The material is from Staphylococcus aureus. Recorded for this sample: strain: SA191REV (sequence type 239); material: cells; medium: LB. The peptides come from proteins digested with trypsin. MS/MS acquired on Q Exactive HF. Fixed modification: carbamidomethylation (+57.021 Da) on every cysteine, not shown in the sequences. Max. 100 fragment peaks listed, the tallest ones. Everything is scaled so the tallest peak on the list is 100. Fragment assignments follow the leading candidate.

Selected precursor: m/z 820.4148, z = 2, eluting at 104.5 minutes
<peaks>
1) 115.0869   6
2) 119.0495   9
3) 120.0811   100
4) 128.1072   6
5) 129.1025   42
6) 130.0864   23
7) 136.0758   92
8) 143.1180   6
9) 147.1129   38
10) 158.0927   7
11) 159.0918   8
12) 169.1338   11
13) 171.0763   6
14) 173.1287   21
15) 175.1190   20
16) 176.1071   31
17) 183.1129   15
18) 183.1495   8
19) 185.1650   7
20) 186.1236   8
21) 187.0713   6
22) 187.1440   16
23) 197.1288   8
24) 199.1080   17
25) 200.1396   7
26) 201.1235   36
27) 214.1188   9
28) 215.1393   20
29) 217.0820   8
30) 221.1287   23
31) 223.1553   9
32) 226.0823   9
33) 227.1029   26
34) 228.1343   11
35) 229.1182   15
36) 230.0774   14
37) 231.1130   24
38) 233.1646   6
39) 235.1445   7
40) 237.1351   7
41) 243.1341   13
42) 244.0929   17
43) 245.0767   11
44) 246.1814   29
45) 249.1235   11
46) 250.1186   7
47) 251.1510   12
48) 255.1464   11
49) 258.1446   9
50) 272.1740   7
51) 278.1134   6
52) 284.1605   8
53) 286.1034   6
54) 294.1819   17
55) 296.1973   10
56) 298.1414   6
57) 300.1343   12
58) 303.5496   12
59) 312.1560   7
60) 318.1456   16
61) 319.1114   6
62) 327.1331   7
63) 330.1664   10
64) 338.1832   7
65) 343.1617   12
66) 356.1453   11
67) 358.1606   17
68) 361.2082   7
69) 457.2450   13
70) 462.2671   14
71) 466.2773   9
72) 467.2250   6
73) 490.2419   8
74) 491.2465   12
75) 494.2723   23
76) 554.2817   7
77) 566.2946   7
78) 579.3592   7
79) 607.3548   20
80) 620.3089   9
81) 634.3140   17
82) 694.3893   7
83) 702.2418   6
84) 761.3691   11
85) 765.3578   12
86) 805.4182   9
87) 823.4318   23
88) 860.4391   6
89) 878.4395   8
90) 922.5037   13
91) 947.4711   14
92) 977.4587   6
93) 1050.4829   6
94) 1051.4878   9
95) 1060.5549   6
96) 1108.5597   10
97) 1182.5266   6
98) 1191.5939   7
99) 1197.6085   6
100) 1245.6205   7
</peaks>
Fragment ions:
120.08: immonium F
136.08: immonium Y
129.10: y1-H2O
147.11: y1
231.11: b2-H2O
130.09: y1-NH3
221.13: a2
358.16: int. IDE
294.18: y2
318.15: b3-H2O
457.25: y3
249.12: b2
330.17: int. TID
620.31: y4
1191.59: y9
312.16: int. TID-H2O
977.46: y7
Plausible peptides:
1. FTSLTIDELYYFK (prob. 99%)
Formula: C80H114N14O23 | Calculated monoisotopic mass: 1638.8181 Da | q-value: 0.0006 | Observed mass: 1638.815 Da | Residues whose order the peaks leave open: F1-T2, S3-L4, T5-I6, D7-L9
Looks chimeric with: SGLVHISEVADNYVENVEEHLSVGDEVDVK [z=4] - y2 246.18, b3 258.14, y3 361.21, b5 494.27, b6 607.35, b7 694.39, y7 761.37, b8 823.43, y8 860.44, b9 922.50, y9 947.47, y10 1060.55, b11 1108.56, y11 1197.61